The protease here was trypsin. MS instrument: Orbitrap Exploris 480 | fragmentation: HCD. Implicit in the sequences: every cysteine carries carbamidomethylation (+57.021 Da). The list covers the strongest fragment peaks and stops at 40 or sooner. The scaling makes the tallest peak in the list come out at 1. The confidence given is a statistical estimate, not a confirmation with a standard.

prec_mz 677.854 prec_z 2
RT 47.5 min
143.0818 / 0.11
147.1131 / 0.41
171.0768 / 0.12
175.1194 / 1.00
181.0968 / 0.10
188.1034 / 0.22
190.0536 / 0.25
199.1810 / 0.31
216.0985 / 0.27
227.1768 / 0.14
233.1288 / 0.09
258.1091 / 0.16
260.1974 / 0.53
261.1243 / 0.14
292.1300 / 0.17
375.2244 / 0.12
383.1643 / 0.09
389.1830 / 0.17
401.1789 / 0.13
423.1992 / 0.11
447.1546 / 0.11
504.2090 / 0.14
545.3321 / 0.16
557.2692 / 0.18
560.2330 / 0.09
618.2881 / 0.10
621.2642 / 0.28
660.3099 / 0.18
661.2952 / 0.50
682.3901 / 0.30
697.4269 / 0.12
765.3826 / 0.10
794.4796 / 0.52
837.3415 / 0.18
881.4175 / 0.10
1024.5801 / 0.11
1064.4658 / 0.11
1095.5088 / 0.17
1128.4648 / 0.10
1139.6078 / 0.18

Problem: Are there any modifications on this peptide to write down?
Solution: No.

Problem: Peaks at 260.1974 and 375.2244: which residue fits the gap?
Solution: gap=115.0270; residue=aspartate (D); residue mass=115.0269

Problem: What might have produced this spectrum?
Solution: NTDTQIHAVDLK (0.99)

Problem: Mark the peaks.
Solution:
260.1974,y_2
147.1131,y_1
682.3901,y_6
216.0985,b_2
188.1034,a_2
1139.6078,y_10
1095.5088,b_10
545.3321,y_5
375.2244,y_3
1024.5801,y_9
423.1992,internal-HAVD
881.4175,b_8
560.2330,b_5

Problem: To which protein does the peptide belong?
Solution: Nesprin-1 (A0A8R2LZE5), residues 4410 to 4421 (not unique: other genes encoding it, 8).

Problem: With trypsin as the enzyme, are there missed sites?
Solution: It has none.

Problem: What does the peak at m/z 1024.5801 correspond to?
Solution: The ion observed at m/z 1024.5801 is y_9. It represents the last 9 residues (TQIHAVDLK), charge 1+.

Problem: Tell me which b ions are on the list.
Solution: b2, b5, b8 and b10.